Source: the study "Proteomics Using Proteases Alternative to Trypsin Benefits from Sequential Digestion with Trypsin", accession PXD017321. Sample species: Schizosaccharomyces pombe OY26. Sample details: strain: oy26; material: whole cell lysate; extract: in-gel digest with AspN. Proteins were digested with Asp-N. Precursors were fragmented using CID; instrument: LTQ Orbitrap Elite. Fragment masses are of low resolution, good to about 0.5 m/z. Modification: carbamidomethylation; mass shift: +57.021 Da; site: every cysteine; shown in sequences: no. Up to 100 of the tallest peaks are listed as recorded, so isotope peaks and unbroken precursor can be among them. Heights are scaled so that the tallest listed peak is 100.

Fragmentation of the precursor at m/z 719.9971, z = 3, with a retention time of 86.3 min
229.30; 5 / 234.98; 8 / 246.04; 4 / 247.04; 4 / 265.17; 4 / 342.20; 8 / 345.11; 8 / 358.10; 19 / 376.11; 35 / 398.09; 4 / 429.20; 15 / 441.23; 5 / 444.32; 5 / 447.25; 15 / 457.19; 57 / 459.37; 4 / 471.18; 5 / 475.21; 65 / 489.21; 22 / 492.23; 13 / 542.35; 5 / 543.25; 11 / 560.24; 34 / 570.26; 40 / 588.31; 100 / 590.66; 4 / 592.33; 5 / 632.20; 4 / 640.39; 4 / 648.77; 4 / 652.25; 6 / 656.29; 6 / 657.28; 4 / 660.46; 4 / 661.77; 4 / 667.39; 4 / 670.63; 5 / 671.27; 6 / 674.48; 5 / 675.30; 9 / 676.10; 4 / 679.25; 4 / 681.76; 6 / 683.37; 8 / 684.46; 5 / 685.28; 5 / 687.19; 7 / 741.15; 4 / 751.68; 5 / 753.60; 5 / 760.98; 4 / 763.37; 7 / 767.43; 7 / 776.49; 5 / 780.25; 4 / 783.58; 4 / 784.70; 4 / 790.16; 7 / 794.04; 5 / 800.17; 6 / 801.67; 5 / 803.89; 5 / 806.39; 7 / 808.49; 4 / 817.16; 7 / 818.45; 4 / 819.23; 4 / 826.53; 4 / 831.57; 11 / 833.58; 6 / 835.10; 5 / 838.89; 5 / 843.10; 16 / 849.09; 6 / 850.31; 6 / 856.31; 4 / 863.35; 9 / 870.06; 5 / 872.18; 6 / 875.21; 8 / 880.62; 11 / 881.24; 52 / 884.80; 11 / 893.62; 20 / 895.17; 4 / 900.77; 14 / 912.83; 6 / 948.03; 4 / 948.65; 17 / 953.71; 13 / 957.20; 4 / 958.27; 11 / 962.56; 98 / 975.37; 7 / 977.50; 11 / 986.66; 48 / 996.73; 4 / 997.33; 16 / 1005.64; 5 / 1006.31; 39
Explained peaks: y3 +YSE 398.09; y8 975.37; y14 2+ 843.10; y15 2+ +T 893.62; y16 2+ +E 958.27; y17 2+ +G 986.66; b15 2+ 831.57; b16 2+ +V 881.24; b17 2+ +Y 962.56; b18 2+ +S 1006.31; y17-H2O 2+ 977.50; b17-H2O 2+ 953.71
Suggested sequence: DAGETYFEKAAPHPFVYSE (prob. 99%)
Modifications: none; Elemental formula: C100H136N22O32; Theoretical neutral mass: 2156.9691 Da; Precursor mass error: +0.2 ppm; Cleavages seen: 9 of 18; Protein match: Dolichyl-phosphate-mannose--protein mannosyltransferase 1 (ogm1, O13898); Order not shown by the fragments: D1-A2, Y6-A11, P12-F15